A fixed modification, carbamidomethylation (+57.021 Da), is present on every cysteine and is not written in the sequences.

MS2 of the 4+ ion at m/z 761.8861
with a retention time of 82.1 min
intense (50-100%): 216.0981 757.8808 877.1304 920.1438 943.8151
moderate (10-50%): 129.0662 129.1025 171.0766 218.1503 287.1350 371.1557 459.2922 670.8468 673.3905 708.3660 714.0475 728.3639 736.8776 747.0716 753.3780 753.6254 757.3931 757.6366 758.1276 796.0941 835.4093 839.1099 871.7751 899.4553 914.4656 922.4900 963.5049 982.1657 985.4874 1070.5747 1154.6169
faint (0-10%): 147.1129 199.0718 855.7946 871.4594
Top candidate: TNAENEFVTIKKDVDGAYM(+15.99)TKVDLQAK
Confidence: confident, 99%
Mods: oxidation on M19 | Elemental formula: C132H214N34O46S | Mass error: -0.6 ppm | Matched intensity: 79% | Source protein: Keratin, type II cytoskeletal 1 (KRT1, P04264) | Taxon: Homo sapiens | Residues the ladder does not order: T1-N2, T9-I10, D13-V14, G16-K21, V22-D23, L24-Q25
Fragment ions:
  129.07 int GA
  129.10 y1-H2O
  147.11 y1
  199.07 b2-NH3
  216.10 b2
  218.15 y2
  287.14 b3
  459.29 y4
  670.85 y12^2
  673.39 y6
  714.05 y19^3
  728.36 y13^2
  736.88 b13-H2O^2
  747.07 y20^3
  757.64 precursor-NH3^4
  757.88 precursor-NH3^4 isotope
  758.13 precursor-NH3^4 2nd isotope
  796.09 y21^3
  835.41 y15^2
  839.11 y22^3
  877.13 y23^3
  899.46 y16^2
  920.14 y24^3
  943.82 y25^3
  963.50 y17^2
  1070.57 y19^2

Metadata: Source organism: Homo sapiens. Conditions of this sample: material: cultured breast cancer cells. Cleaved with trypsin. For these spectra the fragmentation method was HCD.